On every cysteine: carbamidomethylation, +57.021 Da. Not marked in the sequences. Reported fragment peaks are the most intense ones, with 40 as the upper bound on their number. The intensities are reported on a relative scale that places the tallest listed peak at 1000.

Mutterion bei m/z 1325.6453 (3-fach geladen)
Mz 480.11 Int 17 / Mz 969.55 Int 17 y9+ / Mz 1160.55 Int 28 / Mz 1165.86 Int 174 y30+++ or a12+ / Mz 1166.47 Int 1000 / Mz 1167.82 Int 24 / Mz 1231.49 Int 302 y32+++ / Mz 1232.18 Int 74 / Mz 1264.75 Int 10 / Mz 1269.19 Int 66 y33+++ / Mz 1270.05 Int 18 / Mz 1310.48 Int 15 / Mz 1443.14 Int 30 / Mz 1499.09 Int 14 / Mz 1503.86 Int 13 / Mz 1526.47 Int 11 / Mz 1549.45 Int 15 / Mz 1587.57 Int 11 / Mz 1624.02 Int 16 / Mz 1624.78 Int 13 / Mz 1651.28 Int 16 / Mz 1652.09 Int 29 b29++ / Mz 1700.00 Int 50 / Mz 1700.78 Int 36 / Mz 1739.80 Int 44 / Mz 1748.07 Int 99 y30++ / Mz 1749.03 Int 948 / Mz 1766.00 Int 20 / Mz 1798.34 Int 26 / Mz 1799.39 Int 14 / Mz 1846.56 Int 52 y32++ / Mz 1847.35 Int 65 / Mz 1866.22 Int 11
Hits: {"IGLPVPPGFTITTEVCTYYYDHGCTYPAQLDAQVK": "strong"}
Elemental formula: C181H268N42O55S2 | Calculated monoisotopic mass: 3973.8907 Da | Mass error: +5.9 ppm | Explained intensity: 23% | Cleavages seen: 5 of 34 | From protein: Pyruvate, phosphate dikinase (Amuc_1974, B2UNS1) | Species: Akkermansia muciniphila | Measured neutral mass: 3973.914 Da

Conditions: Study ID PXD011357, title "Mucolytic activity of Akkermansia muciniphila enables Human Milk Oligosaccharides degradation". This one is from Akkermansia muciniphila ATCC BAA-835. Recorded for this sample: strain: Muc T (ATCC BAA-835); material: cells; genotype: wild type; medium: basal medium with 0.5% purified mucin; time: 15 h. The digest was prepared with trypsin. Recorded with CID fragmentation (instrument: LTQ Orbitrap). Fragment m/z values are accurate only to about 0.5.